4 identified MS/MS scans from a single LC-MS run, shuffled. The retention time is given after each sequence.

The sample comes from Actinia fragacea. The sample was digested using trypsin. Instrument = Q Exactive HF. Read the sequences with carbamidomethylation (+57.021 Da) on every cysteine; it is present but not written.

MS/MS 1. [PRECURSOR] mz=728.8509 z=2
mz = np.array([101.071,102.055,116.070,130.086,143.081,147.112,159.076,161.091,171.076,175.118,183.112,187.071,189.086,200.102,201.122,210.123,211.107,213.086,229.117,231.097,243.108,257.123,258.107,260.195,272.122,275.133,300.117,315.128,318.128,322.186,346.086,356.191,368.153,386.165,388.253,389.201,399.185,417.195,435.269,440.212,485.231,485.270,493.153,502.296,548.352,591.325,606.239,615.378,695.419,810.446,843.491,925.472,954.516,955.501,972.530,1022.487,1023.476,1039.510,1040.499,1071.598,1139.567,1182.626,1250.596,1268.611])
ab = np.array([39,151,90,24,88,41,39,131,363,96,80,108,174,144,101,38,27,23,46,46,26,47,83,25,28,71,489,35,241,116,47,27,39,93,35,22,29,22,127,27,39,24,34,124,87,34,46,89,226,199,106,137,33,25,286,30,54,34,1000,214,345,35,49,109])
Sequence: STEVN[Deamidated]DDFIIFR
Probability correct: 99%
Labelled peaks: {"1040.499": "y(8)", "300.117": "b(3)-18", "171.076": "b(2)-18", "1139.567": "y(9)", "318.128": "b(3)", "695.419": "y(5)", "810.446": "y(6)", "189.086": "b(2)", "102.055": "immonium E", "925.472": "y(7)", "161.091": "a(2)", "435.269": "y(3)", "322.186": "y(2)", "1268.611": "y(10)", "201.122": "internal-EV-28", "175.118": "y(1)", "548.352": "y(4)", "1023.476": "y(8)-17", "1250.596": "y(10)-18", "346.086": "internal-N[Deamidated]DD", "231.097": "internal-TE", "229.117": "internal-EV", "493.153": "internal-N[Deamidated]DDF", "1022.487": "y(8)-18", "399.185": "b(4)-18", "211.107": "internal-EV-18", "213.086": "internal-TE-18", "417.195": "b(4)", "389.201": "a(4)"}
Eluted at 64.2 min

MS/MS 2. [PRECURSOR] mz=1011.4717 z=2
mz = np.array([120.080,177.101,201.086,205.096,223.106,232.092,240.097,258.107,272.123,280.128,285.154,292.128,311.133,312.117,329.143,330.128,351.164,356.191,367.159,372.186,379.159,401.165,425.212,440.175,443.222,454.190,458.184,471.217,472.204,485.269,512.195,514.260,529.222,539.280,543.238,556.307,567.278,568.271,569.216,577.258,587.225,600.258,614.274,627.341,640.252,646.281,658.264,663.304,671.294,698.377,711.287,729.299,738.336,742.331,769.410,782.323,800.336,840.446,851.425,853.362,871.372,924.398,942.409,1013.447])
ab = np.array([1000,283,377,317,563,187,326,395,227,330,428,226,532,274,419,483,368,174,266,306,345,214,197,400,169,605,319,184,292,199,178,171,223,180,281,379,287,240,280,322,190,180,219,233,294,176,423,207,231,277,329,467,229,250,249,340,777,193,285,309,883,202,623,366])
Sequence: EQAEEAAAAAASALGNISSGFG
Probability correct: 99%
Labelled peaks: {"120.080": "immonium F", "871.372": "b(9)", "800.336": "b(8)", "942.409": "b(10)", "454.190": "y(5)", "223.106": "y(2)", "311.133": "b(3)-18", "330.128": "internal-AEE", "729.299": "b(7)", "285.154": "internal-LGN", "658.264": "b(6)", "329.143": "b(3)", "440.175": "b(4)-18", "258.107": "b(2)", "201.086": "internal-AE", "1013.447": "b(11)", "379.159": "internal-SSGF", "782.323": "b(8)-18", "280.128": "y(3)", "711.287": "b(7)-18", "240.097": "b(2)-18", "458.184": "b(4)", "205.096": "y(2)-18", "853.362": "b(9)-18", "372.186": "internal-GNIS", "640.252": "b(6)-18", "567.278": "y(6)", "851.425": "y(9)", "569.216": "b(5)-18", "312.117": "b(3)-17", "367.159": "y(4)", "738.336": "y(8)", "272.123": "internal-EAA", "292.128": "internal-SGF", "401.165": "internal-AEEA", "663.304": "y(7)-18", "924.398": "b(10)-18", "587.225": "b(5)", "232.092": "internal-SSG", "356.191": "internal-ALGN"}
Eluted at 75.4 min

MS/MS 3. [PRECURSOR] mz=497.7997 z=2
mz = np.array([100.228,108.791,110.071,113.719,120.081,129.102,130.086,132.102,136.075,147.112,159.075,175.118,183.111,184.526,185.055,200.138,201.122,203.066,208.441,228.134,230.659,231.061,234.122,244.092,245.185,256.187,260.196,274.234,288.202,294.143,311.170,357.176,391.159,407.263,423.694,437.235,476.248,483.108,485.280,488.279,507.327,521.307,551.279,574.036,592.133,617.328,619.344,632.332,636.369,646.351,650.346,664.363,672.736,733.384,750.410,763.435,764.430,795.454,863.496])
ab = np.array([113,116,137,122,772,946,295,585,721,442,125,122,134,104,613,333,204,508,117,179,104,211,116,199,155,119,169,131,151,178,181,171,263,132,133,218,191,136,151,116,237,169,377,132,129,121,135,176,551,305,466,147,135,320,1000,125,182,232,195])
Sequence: KAPPLENLI
Probability correct: 99%
Labelled peaks: {"750.410": "b(7)", "132.102": "y(1)", "636.369": "b(6)", "551.279": "internal-PPLEN", "200.138": "b(2)", "733.384": "b(7)-17", "507.327": "b(5)", "795.454": "y(7)", "437.235": "internal-PPLE", "863.496": "b(8)", "357.176": "internal-LEN", "245.185": "y(2)", "664.363": "internal-PPLENL", "619.344": "b(6)-17", "183.111": "b(2)-17"}
Eluted at 48.5 min

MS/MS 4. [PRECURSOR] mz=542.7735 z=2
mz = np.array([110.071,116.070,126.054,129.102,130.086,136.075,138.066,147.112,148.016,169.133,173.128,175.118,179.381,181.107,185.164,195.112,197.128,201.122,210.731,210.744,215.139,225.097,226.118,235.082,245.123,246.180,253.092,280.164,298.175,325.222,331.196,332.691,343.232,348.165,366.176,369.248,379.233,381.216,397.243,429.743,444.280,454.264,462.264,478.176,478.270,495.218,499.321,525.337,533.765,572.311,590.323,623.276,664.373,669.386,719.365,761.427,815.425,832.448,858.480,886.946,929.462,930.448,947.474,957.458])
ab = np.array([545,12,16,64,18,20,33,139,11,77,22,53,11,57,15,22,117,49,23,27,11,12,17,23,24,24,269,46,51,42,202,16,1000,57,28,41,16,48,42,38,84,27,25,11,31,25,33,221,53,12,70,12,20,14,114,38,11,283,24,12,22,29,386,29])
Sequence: HDLEQSLSR
Probability correct: 99%
Labelled peaks: {"110.071": "immonium H", "947.474": "y(8)", "832.448": "y(7)", "253.092": "b(2)", "719.365": "y(6)", "590.323": "y(5)", "348.165": "b(3)-18", "533.765": "precursor-18^2+", "175.118": "y(1)", "201.122": "internal-SL", "930.448": "y(8)-17", "366.176": "b(3)", "495.218": "b(4)", "462.264": "y(4)", "245.123": "y(2)-17", "235.082": "b(2)-18", "173.128": "internal-SL-28", "929.462": "y(8)-18", "572.311": "y(5)-18", "225.097": "a(2)", "623.276": "b(5)", "815.425": "y(7)-17"}
Eluted at 16.7 min